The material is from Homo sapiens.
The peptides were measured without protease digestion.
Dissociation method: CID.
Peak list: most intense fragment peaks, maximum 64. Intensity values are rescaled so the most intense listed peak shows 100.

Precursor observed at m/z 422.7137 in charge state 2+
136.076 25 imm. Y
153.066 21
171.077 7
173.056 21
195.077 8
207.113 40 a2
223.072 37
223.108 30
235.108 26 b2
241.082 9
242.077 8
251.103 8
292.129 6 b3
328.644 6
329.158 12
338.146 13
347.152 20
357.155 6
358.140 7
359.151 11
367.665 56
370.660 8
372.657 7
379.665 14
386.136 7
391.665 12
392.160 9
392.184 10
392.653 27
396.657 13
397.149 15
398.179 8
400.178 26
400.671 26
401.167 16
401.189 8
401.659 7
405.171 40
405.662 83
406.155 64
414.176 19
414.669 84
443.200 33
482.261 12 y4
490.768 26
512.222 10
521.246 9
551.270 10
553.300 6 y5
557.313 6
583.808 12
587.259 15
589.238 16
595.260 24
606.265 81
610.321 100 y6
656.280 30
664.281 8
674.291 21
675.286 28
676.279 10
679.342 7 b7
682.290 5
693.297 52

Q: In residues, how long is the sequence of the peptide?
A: It contains 8 residues.

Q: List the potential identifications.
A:
- AYGASKTF (0.99)

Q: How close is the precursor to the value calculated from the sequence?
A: Taking 422.7136 as the calculated m/z, the error equals +0.2 ppm.

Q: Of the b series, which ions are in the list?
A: b2, b3 and b7.